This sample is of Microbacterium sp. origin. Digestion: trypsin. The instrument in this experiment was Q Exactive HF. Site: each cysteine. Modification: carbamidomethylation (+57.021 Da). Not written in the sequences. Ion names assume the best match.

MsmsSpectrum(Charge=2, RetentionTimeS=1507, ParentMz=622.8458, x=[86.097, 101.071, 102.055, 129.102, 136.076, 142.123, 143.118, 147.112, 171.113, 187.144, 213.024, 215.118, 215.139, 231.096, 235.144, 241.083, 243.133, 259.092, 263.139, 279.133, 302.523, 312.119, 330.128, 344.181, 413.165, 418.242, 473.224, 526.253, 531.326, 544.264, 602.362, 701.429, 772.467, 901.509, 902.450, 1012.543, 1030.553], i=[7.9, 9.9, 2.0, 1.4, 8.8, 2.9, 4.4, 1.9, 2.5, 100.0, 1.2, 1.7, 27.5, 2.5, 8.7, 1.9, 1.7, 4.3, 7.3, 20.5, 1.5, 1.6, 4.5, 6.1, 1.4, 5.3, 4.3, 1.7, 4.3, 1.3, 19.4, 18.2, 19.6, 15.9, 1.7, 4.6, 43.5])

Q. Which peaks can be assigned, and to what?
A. {"y(1)": 147.112, "y(3)": 418.242, "y(4)": 531.326, "y(5)": 602.362, "y(6)": 701.429, "y(7)": 772.467, "y(8)": 901.509, "y(9)": 1030.553, "b(2)": 215.139, "b(3)": 344.181, "b(4)": 473.224, "b(5)": 544.264, "y(1)-H2O": 129.102, "y(9)-H2O": 1012.543, "b(5)-H2O": 526.253, "a(2)": 187.144, "int(AV-CO)": 143.118, "int(AV)": 171.113, "int(EE-CO)": 231.096, "int(EE-H2O)": 241.083, "int(IE)": 243.133, "int(EE)": 259.092, "int(EEA-H2O)": 312.119, "int(EEA)": 330.128, "L/I immonium": 86.097, "E immonium": 102.055}

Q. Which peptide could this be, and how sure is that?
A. TIEEAVAIRDK (very strong)

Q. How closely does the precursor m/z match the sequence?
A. m/z (calc) = 622.8459; error = -0.1 ppm.

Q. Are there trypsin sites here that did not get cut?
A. 1, C-terminal to R9.